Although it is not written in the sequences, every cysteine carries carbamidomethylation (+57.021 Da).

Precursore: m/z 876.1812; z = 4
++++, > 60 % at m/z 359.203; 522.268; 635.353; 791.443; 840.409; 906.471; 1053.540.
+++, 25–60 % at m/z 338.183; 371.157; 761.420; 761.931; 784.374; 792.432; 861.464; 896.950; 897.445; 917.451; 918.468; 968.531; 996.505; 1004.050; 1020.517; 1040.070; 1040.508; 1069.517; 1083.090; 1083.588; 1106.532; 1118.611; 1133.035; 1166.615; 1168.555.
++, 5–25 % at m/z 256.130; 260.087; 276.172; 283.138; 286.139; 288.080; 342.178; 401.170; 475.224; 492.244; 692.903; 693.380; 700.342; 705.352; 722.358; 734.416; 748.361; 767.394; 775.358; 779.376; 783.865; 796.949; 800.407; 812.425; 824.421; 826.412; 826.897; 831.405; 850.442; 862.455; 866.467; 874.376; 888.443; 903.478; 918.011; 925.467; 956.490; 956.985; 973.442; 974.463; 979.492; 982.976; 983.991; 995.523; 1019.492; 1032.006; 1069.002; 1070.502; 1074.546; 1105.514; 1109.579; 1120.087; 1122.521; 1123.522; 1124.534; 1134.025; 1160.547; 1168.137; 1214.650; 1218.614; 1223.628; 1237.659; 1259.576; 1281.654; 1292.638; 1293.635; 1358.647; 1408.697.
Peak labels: 359.203 = y3 | 522.268 = y4 | 635.353 = y5 | 734.416 = y6 | 791.443 = y7 | 906.471 = y8 | 1053.540 = y9 | 1166.615 = y10 | 1237.659 = y11 | 826.897 = y15++ | 874.376 = b7 | 973.442 = b8 | 1259.576 = b11 | 1358.647 = b12 | 748.361 = b13++ | 783.865 = b14++ | 840.409 = b15++ | 896.950 = b16++ | 925.467 = b17++ | 982.976 = b18++ | 1040.508 = b19++ | 1069.002 = b20++ | 1133.035 = b21++ | 1168.555 = b22++ | 779.376 = b22+++ | 342.178 = y3-NH3 | 888.443 = y8-H2O | 775.358 = b14-NH3++ | 831.405 = b15-H2O++ | 974.463 = b18-NH3++ | 1124.534 = b21-NH3++ | 286.139 = int. LGD | 401.170 = int. LGDD | 897.445 = b16++ 13C
Peptide call: DYTHTQQVSAQVHAILGDDGQALFDGVLYPSR
Assignment confidence: high, 99%
Calculated mass: 3500.6961 Da; Cleavages seen: 21 of 31; From protein: RES domain-containing protein (Rmet_2362, Q1LKT7); Location: 122-153; Order taken from the database: D1-Q7, S9-Q11, P30-R32

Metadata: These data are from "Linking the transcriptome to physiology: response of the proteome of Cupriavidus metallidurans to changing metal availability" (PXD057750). The sample material stems from Cupriavidus metallidurans CH34. The sample: medium: Tris-buffered mineral salt medium with sodium gluconate. Cleavage enzyme: trypsin. Recorded with HCD fragmentation (instrument: Orbitrap Exploris 480).